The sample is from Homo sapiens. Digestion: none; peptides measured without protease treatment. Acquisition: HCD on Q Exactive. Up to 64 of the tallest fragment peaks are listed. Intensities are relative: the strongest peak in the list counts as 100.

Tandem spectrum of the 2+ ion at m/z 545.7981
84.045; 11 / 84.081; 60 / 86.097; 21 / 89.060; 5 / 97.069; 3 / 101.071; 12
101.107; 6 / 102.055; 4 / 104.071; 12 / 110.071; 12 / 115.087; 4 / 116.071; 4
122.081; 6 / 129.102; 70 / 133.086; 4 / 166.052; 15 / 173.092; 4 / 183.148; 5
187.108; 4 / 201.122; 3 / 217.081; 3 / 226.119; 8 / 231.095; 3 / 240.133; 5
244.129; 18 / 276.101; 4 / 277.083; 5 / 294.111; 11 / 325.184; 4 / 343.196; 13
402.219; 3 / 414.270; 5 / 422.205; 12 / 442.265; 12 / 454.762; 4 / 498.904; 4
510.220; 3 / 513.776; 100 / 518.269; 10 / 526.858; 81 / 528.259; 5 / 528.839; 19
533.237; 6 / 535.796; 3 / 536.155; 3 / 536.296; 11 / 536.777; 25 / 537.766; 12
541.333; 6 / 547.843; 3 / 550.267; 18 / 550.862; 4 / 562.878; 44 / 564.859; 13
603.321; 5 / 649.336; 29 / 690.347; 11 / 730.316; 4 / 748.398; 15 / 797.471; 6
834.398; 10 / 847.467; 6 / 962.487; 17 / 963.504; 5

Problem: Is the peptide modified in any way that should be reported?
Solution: Yes, this peptide carries oxidation on M9.

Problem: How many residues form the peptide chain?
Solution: 9 amino acid residues.

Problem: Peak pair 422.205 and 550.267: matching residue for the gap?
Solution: Observed difference: 128.062. Matching residue: glutamine (Q). Residue mass: 128.059.

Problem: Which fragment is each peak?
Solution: 166.052 (y1 +M[+15.9949]), 294.111 (y2 +Q), 422.205 (y3 +K), 550.267 (y4 +Q), 649.336 (y5 +V), 748.398 (y6 +V), 847.467 (y7 +V), 962.487 (y8 +D), 244.129 (b2 +KD), 343.196 (b3 +V), 442.265 (b4 +V), 541.333 (b5 +V), 102.055 (y1-CH4SO), 276.101 (y2-H2O), 277.083 (y2-NH3), 533.237 (y4-NH3), 226.119 (b2-H2O), 325.184 (b3-H2O), 454.762 (b8-NH3^2+), 101.107 (a1), 414.270 (a4), 84.045 (imm. Q-NH3), 84.081 (imm. K-NH3), 101.071 (imm. Q)

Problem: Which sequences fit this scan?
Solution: KDVVVQKQM[+15.9949]
Estimated probability: 99%
Runners-up: none

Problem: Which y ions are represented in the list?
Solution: y1, y2, y3, y4, y5, y6, y7 and y8.

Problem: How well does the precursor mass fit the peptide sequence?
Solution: The deviation from the calculated m/z of 545.7999 is -3.3 ppm.